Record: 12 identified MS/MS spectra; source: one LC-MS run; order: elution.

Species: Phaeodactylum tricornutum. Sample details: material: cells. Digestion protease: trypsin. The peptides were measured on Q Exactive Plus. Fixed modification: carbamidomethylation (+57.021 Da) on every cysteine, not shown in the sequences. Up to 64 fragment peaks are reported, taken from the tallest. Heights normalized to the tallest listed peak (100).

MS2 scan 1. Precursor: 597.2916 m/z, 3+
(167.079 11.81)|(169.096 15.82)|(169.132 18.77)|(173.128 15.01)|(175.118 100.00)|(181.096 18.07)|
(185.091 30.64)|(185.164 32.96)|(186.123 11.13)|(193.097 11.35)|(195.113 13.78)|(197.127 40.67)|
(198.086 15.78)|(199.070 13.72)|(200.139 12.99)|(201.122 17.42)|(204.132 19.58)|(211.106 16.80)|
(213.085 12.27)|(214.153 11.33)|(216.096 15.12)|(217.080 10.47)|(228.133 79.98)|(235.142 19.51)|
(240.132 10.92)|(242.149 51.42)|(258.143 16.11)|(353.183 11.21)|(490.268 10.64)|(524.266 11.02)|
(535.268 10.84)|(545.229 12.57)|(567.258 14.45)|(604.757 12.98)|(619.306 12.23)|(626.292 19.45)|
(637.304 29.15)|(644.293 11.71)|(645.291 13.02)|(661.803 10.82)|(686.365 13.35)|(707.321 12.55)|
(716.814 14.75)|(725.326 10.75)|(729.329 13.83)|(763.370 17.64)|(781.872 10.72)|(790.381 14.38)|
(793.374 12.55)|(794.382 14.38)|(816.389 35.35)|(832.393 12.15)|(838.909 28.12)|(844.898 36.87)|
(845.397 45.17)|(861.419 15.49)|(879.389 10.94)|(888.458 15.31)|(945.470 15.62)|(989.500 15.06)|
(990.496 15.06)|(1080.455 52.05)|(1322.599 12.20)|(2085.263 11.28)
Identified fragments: 175.118 y1 +R | 619.306 y5 | 763.370 y7 +GS | 1080.455 y10 +SDD | 604.757 y11^2 +Q | 725.326 y13^2 +QI | 781.872 y14^2 +I | 228.133 b2 +VQ | 716.814 y13-17^2 | 211.106 b2-17 | 200.139 a2
Candidate sequences: {"VQIQIQSDDGSSNKDR": "high, 90%"}
Elemental formula: C71H120N24O30
Error: -4.0 ppm
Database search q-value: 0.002
Taxon: Phaeodactylum tricornutum
Measured neutral mass: 1788.853 Da

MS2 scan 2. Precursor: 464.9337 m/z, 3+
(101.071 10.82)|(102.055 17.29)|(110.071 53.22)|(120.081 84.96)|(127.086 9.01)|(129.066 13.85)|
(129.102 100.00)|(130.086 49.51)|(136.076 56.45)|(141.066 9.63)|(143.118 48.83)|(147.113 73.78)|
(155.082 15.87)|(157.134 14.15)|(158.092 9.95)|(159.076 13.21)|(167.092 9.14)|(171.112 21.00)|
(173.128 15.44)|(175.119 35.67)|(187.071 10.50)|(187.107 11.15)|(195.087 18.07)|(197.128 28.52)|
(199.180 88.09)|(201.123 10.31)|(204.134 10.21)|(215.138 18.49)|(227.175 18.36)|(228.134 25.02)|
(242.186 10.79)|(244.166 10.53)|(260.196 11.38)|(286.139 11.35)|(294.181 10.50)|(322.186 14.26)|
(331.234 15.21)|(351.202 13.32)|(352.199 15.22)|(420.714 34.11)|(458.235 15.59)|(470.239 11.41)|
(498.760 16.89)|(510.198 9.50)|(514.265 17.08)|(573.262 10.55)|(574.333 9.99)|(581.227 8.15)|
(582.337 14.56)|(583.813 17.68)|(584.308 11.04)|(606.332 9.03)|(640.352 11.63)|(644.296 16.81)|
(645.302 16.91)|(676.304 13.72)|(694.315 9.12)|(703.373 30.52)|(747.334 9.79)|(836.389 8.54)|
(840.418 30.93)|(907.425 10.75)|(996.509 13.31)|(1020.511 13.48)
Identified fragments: 147.113 y1 +K | 260.196 y2 +L | 331.234 y3 +A | 840.418 y7 | 420.714 y7^2 | 996.509 y9 +GV | 498.760 y9^2 | 583.813 y11^2 +GI | 640.352 y12^2 +L | 227.175 b2 +IL | 129.102 y1-18 | 130.086 y1-17 | 242.186 y2-18 | 199.180 a2 | 228.134 internal GIG | 101.071 Imm-Q | 102.055 Imm-E | 110.071 Imm-H
Candidate sequences: {"ILGIGVHEQDALK": "very high, 99%"}
Elemental formula: C62H105N17O19
Error: +1.4 ppm
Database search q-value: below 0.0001
Taxon: Phaeodactylum tricornutum
Measured neutral mass: 1391.779 Da

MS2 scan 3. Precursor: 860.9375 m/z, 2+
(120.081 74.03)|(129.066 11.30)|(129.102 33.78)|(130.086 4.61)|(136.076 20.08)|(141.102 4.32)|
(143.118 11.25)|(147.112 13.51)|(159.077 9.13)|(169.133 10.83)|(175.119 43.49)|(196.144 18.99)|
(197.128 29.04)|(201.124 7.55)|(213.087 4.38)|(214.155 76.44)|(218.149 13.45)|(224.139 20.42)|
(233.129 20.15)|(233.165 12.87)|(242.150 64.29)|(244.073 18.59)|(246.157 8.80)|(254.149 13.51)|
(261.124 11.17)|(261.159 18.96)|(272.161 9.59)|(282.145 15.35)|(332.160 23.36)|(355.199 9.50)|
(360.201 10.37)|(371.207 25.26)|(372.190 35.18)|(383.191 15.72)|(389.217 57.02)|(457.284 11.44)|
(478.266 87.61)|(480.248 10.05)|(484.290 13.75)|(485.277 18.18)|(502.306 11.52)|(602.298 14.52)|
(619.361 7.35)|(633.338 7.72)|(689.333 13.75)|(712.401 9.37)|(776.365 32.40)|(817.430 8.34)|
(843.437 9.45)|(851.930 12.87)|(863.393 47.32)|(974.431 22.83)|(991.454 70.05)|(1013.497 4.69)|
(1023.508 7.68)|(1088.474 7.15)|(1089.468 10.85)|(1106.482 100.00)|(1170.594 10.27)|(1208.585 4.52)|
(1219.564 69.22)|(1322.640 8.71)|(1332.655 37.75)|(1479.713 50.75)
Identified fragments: 175.119 y1 +R | 246.157 y2 +A | 360.201 y3 +N | 602.298 y5 +NQ | 689.333 y6 +S | 776.365 y7 +S | 863.393 y8 +S | 991.454 y9 +Q | 1106.482 y10 +D | 1219.564 y11 +L | 1332.655 y12 +L | 1479.713 y13 +F | 242.150 b2 +QI | 389.217 b3 +F | 502.306 b4 +L | 974.431 y9-17 | 1088.474 y10-18 | 1089.468 y10-17 | 224.139 b2-18 | 371.207 b3-18 | 372.190 b3-17 | 484.290 b4-18 | 485.277 b4-17 | 712.401 b6-18 | 214.155 a2 | 851.930 precursor-18^2 | 233.165 internal IF-28 | 261.159 internal IF | 120.081 Imm-F
Candidate sequences: {"QIFLLDQSSSNQNAR": "very high, 99%"}
Elemental formula: C72H117N23O26
Error: +3.7 ppm
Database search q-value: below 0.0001
Taxon: Phaeodactylum tricornutum
Measured neutral mass: 1719.860 Da

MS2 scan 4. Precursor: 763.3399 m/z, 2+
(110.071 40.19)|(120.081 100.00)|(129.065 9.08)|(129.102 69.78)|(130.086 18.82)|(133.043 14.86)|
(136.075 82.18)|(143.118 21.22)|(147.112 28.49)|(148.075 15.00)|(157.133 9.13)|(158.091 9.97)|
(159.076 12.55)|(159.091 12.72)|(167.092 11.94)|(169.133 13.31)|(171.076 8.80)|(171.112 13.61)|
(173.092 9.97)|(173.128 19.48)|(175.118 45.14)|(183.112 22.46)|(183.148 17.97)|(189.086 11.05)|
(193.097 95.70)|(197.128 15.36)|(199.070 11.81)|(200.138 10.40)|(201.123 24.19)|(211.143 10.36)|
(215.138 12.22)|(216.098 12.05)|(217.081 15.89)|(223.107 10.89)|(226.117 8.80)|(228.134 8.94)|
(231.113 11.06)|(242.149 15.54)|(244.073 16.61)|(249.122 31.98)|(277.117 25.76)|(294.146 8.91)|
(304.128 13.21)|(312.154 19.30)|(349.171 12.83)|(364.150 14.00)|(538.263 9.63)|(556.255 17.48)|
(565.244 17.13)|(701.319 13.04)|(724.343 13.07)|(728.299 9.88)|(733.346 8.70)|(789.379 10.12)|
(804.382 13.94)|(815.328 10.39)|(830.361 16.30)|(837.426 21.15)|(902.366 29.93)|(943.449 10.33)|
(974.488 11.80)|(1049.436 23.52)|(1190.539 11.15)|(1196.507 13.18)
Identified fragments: 147.112 y1 +K | 349.171 y3 +SD | 565.244 y5 +SE | 728.299 y6 +Y | 815.328 y7 +S | 902.366 y8 +S | 1049.436 y9 +F | 1196.507 y10 +F | 201.123 b2 +LS | 129.102 y1-18 | 130.086 y1-17 | 183.112 b2-18 | 312.154 b3-18 | 173.128 a2 | 364.150 internal SEF | 120.081 Imm-F | 136.075 Imm-Y
Candidate sequences: {"LSEFFSSYSESDK": "very high, 99%"}
Elemental formula: C68H96N14O26
Error: +2.1 ppm
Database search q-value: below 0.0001
Taxon: Phaeodactylum tricornutum
Measured neutral mass: 1524.665 Da

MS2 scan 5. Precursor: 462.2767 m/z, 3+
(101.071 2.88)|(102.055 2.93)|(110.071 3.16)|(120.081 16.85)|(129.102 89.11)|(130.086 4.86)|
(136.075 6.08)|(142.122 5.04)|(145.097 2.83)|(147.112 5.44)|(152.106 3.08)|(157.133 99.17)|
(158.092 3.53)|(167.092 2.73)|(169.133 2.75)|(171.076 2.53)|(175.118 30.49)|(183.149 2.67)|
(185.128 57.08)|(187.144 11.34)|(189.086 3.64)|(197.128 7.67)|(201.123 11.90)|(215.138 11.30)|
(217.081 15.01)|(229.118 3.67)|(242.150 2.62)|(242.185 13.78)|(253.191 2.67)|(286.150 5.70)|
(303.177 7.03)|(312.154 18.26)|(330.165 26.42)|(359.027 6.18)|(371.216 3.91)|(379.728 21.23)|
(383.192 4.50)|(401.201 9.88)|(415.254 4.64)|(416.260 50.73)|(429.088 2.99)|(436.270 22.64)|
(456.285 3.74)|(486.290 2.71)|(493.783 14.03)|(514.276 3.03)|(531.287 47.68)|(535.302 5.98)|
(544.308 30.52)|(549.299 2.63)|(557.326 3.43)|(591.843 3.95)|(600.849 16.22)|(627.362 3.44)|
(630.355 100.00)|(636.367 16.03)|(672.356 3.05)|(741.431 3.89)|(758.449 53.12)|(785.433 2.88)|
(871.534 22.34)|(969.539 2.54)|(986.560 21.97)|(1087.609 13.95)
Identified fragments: 175.118 y1 +R | 303.177 y2 +Q | 416.260 y3 +I | 531.287 y4 +D | 630.355 y5 +V | 758.449 y6 +K | 379.728 y6^2 | 871.534 y7 +L | 436.270 y7^2 | 986.560 y8 +D | 493.783 y8^2 | 1087.609 y9 +T | 544.308 y9^2 | 600.849 y10^2 +L | 636.367 y11^2 +A | 185.128 b2 +LA | 158.092 y1-17 | 286.150 y2-17 | 371.216 y6-17^2 | 969.539 y8-17 | 535.302 y9-18^2 | 591.843 y10-18^2 | 157.133 a2 | 187.144 internal LT-28 | 189.086 internal TD-28 | 197.128 internal LT-18 | 201.123 internal DL-28 | 215.138 internal LT | 217.081 internal TD | 229.118 internal DL | 242.150 internal IQ | 242.185 internal LK | 312.154 internal LTD-18 | 330.165 internal LTD | 401.201 internal ALTD | 101.071 Imm-Q
Candidate sequences: {"LALTDLKVDIQR": "very high, 99%"}
Elemental formula: C61H109N17O19
Error: -0.2 ppm
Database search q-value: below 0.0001
Taxon: Phaeodactylum tricornutum
Measured neutral mass: 1383.808 Da

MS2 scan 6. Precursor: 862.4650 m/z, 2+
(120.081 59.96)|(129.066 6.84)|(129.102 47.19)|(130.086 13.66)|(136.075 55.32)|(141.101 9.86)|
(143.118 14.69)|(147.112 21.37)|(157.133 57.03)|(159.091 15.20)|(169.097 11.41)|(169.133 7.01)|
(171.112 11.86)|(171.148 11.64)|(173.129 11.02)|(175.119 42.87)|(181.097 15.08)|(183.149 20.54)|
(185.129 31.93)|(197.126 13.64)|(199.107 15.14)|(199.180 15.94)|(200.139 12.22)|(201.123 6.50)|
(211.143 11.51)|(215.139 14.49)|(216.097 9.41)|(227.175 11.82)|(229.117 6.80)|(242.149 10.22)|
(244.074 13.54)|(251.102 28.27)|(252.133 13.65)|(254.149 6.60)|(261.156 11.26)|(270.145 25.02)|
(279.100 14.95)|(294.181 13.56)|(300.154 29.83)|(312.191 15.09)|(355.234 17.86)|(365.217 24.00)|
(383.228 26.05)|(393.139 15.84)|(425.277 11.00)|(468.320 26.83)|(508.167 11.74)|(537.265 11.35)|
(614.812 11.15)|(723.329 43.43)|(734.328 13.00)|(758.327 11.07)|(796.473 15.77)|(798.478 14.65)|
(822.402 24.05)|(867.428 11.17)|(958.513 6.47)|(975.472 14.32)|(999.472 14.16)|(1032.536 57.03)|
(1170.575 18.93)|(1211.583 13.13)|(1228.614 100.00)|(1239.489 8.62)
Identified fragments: 147.112 y1 +K | 734.328 y6 | 975.472 y8 +LQ | 1228.614 y11 +PGV | 614.812 y11^2 | 169.097 b2 +AP | 270.145 b3 +T | 383.228 b4 +L | 129.102 y1-18 | 130.086 y1-17 | 1211.583 y11-17 | 252.133 b3-18 | 365.217 b4-18 | 141.101 a2 | 242.149 a3 | 355.234 a4 | 254.149 internal PGV | 294.181 internal PTL-18 | 312.191 internal PTL | 425.277 internal PTLL
Candidate sequences: {"APTLLPGVLQENESQK": "high, 90%"}
Elemental formula: C75H126N20O26
Error: +0.1 ppm
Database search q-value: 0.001
Taxon: Phaeodactylum tricornutum
Measured neutral mass: 1722.915 Da

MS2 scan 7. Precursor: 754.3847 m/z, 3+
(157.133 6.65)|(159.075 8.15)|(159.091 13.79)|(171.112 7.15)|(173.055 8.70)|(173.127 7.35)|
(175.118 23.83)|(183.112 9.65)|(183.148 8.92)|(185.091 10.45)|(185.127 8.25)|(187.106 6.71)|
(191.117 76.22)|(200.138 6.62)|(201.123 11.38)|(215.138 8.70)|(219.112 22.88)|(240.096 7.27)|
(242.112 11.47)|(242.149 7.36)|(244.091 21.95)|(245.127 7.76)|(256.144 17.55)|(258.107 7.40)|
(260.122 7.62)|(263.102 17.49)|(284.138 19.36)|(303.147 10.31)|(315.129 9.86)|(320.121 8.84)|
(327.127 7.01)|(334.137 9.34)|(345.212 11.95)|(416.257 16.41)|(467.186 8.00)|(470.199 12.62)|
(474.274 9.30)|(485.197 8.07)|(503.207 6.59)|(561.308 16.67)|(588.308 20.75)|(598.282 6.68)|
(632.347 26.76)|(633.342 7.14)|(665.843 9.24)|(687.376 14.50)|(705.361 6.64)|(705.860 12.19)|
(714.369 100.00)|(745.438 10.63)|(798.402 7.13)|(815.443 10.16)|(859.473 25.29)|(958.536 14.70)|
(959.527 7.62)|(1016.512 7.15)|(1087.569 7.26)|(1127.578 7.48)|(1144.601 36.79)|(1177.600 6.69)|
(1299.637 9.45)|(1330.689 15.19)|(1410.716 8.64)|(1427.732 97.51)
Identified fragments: 474.274 y4 | 561.308 y5 +S | 632.347 y6 +A | 745.438 y7 +L | 859.473 y8 +N | 958.536 y9 +V | 1087.569 y10 +E | 1144.601 y11 +G | 1330.689 y12 +W | 665.843 y12^2 | 1427.732 y13 +P | 714.369 y13^2 | 219.112 b2 +AF | 334.137 b3 +D | 1127.578 y11-17 | 1410.716 y13-17 | 705.361 y13-18^2 | 705.860 y13-17^2 | 191.117 a2 | 157.133 internal LA-28 | 159.075 internal TG | 171.112 internal GI | 173.055 internal DG | 185.127 internal LA | 242.112 internal TTG-18 | 244.091 internal DGA | 256.144 internal PW-28 | 260.122 internal TTG | 263.102 internal FD | 284.138 internal PW | 320.121 internal FDG | 470.199 internal PWGE | 159.091 Imm-W
Candidate sequences: {"AFDGATTGIPWGEVNLASGNRK": "very high, 99%"}
Elemental formula: C99H153N29O32
Error: +3.8 ppm
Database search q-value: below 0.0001
Taxon: Phaeodactylum tricornutum
Measured neutral mass: 2260.132 Da

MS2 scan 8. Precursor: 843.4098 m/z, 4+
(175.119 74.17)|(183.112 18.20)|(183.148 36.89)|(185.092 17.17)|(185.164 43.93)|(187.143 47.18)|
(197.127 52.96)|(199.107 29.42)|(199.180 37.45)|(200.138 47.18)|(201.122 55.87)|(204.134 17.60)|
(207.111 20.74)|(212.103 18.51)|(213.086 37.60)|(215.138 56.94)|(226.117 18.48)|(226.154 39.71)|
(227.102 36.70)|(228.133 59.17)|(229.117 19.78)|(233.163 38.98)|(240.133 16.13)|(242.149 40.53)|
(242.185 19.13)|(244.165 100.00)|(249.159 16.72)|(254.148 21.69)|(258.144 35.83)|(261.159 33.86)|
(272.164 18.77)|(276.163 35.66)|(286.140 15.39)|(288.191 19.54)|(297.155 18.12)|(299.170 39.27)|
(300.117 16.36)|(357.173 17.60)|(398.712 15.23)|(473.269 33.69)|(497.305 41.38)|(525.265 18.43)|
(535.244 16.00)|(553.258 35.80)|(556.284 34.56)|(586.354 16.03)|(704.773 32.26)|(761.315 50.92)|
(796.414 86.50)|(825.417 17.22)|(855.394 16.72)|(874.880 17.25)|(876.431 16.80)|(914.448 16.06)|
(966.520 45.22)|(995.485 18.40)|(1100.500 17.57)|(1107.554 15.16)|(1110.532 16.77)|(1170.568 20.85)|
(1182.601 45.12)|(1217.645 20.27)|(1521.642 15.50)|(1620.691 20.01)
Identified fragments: 244.165 y2 +PK | 497.305 y5 +PGV | 249.159 y5^2 | 796.414 y8 +PDS | 398.712 y8^2 | 966.520 y10 +GL | 704.773 b12^2 | 1521.642 b13 +L | 761.315 b13^2 | 1620.691 b14 +V | 874.880 b15^2 +Q | 226.154 y2-18 | 228.133 internal GVA | 254.148 internal PGV | 299.170 internal VQA | 300.117 internal PDS | 553.258 internal PDSPGV
Candidate sequences: {"FEGCYHGHADSFLVQAGSGVATLGLPDSPGVPK": "high, 90%"}
Elemental formula: C150H224N40O47S
Error: +0.4 ppm
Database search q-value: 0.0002
Taxon: Phaeodactylum tricornutum
Measured neutral mass: 3369.610 Da

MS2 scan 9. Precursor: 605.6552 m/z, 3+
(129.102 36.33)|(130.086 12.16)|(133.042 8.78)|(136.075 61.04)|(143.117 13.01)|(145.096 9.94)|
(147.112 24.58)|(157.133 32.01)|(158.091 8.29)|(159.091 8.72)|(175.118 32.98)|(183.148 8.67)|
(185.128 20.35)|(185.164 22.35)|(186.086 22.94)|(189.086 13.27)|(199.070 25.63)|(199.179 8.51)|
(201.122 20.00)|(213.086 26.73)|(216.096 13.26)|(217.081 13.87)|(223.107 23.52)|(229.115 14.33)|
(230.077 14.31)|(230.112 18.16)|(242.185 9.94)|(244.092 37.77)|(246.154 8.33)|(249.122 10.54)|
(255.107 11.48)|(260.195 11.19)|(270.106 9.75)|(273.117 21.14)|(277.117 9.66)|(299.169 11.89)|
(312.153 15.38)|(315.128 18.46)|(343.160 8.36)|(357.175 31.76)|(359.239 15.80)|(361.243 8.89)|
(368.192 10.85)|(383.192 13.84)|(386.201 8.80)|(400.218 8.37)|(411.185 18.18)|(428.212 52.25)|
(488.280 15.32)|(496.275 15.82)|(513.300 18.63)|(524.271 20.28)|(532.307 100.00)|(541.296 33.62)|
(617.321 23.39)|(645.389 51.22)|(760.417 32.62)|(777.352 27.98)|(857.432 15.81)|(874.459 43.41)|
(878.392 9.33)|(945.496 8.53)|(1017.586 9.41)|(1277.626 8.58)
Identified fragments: 147.112 y1 +K | 260.195 y2 +I | 361.243 y3 +T | 532.307 y5 +GN | 645.389 y6 +I | 760.417 y7 +D | 874.459 y8 +N | 945.496 y9 +A | 185.128 b2 +LA | 299.169 b3 +N | 428.212 b4 +E | 541.296 b5 +I | 129.102 y1-18 | 130.086 y1-17 | 242.185 y2-18 | 857.432 y8-17 | 411.185 b4-17 | 524.271 b5-17 | 157.133 a2 | 400.218 a4 | 513.300 a5 | 255.107 internal GNT-18 | 273.117 internal GNT | 315.128 internal ANE | 343.160 internal NDI | 357.175 internal NEI | 386.201 internal IGNT
Candidate sequences: {"LANEIIDTANDIGNTIK": "very high, 99%"}
Elemental formula: C77H131N21O29
Error: +0.9 ppm
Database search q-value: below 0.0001
Taxon: Phaeodactylum tricornutum
Measured neutral mass: 1813.944 Da
Probable second peptide in the scan: KRFPLVFEFPDYTCEELAR, 4+, precursor 605.05. Ions: 175.118 y1 | 246.154 y2 | 359.239 y3 | 488.280 y4 | 617.321 y5 | 777.352 y6 | 1017.586 b8

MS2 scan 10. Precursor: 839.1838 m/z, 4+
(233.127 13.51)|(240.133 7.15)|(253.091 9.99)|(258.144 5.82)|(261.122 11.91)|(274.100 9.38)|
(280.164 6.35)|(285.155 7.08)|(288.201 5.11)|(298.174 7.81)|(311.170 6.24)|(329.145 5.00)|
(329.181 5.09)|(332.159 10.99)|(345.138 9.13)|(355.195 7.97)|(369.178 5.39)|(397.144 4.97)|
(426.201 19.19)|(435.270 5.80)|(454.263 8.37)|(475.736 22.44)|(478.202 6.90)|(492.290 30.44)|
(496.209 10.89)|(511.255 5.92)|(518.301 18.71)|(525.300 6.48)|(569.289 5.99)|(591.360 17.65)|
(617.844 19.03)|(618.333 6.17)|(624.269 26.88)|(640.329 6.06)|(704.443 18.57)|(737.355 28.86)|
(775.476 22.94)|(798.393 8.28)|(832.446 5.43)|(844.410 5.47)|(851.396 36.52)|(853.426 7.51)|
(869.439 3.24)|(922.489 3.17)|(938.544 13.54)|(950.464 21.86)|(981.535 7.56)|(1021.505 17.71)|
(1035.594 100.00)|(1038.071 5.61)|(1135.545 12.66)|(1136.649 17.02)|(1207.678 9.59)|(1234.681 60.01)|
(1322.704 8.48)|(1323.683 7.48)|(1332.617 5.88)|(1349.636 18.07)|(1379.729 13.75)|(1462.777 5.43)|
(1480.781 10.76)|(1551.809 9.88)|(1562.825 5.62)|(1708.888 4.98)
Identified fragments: 288.201 y2 +LR | 435.270 y3 +F | 492.290 y4 +G | 591.360 y5 +V | 704.443 y6 +L | 775.476 y7 +A | 938.544 y8 +Y | 1035.594 y9 +P | 518.301 y9^2 | 1136.649 y10 +T | 1207.678 y11 +A | 1322.704 y12 +D | 1379.729 y13 +G | 1480.781 y14 +T | 1551.809 y15 +A | 253.091 b2 +DH | 397.144 b4 +GS | 496.209 b5 +V | 624.269 b6 +Q | 737.355 b7 +I | 369.178 b7^2 | 851.396 b8 +N | 426.201 b8^2 | 950.464 b9 +V | 475.736 b9^2 | 1021.505 b10 +A | 511.255 b10^2 | 1135.545 b11 +N | 1349.636 b13 +VD | 1462.777 y14-18 | 478.202 b5-18 | 1332.617 b13-17 | 233.127 internal PY-28 | 240.133 internal VTG-18 | 258.144 internal VTG | 261.122 internal PY | 274.100 internal TGD | 280.164 internal PVT-18 | 285.155 internal NVA | 298.174 internal PVT | 329.145 internal NVD | 329.181 internal TGVA | 332.159 internal PYA | 345.138 internal ATGD | 355.195 internal PVTG | 454.263 internal PVTGV | 525.300 internal PVTGVA
Candidate sequences: {"DHGSVQINVANVDPVTGVATGDATPYALVGFLR": "very high, 99%"}
Elemental formula: C148H233N41O48
Error: +0.3 ppm
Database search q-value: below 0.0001
Taxon: Phaeodactylum tricornutum
Measured neutral mass: 3352.706 Da

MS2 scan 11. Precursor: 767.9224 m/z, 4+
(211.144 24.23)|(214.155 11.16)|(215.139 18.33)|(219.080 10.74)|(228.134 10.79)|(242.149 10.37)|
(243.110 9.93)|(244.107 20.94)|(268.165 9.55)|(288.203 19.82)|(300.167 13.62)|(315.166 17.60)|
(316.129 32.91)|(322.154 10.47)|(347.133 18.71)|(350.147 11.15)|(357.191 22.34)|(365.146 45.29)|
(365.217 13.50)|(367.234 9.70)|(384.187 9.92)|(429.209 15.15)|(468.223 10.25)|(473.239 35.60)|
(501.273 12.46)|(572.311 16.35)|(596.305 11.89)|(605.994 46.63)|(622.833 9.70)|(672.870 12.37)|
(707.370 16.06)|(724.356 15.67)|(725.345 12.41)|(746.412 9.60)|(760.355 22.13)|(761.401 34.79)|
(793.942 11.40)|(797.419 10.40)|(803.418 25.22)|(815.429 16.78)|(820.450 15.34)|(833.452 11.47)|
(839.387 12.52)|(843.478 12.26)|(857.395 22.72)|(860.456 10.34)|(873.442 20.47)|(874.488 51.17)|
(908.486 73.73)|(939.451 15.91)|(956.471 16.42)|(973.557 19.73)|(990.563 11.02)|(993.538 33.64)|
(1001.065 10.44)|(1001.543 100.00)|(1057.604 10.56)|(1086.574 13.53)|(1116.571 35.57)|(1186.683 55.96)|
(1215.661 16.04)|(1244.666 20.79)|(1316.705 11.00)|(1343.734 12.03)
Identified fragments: 365.217 y3 +FAK | 707.370 y6 +QDV | 820.450 y7 +L | 990.563 y9 +AV | 1186.683 y11 +PV | 793.942 y15^2 | 843.478 y16^2 +V | 242.149 b2 +QL | 857.395 b8 | 956.471 b9 +V | 803.418 y7-17 | 596.305 b6-18 | 725.345 b7-18 | 839.387 b8-18 | 939.451 b9-17 | 1343.734 b26-18^2 | 214.155 a2 | 268.165 internal PVA | 300.167 internal NGK | 315.166 internal LSN | 367.234 internal PVAV
Candidate sequences: {"QLETAAENVLSNLVTNGKPVAVLQDVFAK": "high, 90%"}
Elemental formula: C136H226N36O44
Error: +1.7 ppm
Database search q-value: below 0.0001
Taxon: Phaeodactylum tricornutum
Measured neutral mass: 3067.660 Da

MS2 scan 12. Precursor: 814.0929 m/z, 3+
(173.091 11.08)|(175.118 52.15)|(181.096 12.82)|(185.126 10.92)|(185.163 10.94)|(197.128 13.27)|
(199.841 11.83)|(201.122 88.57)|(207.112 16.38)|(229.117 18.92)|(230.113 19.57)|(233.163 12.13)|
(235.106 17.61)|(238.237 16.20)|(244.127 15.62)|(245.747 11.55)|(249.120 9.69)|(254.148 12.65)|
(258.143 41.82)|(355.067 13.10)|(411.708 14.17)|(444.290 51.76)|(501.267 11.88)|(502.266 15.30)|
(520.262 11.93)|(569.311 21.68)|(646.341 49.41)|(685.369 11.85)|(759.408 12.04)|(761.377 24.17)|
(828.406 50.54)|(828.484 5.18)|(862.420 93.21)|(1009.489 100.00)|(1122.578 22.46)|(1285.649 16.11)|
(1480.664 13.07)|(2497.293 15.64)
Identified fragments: 175.118 y1 +R | 444.290 y4 +GLV | 646.341 y6 +SD | 761.377 y7 +D | 862.420 y8 +T | 1009.489 y9 +F | 1122.578 y10 +L | 828.406 b9 | 258.143 a3 | 201.122 internal LS | 229.117 internal DL | 249.120 internal FT
Candidate sequences: {"SPTLSAGVDLLTYLFTDSDGLVR": "high, 90%"}
Elemental formula: C109H174N26O37
Error: +1.5 ppm
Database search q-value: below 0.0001
Taxon: Phaeodactylum tricornutum
Measured neutral mass: 2439.257 Da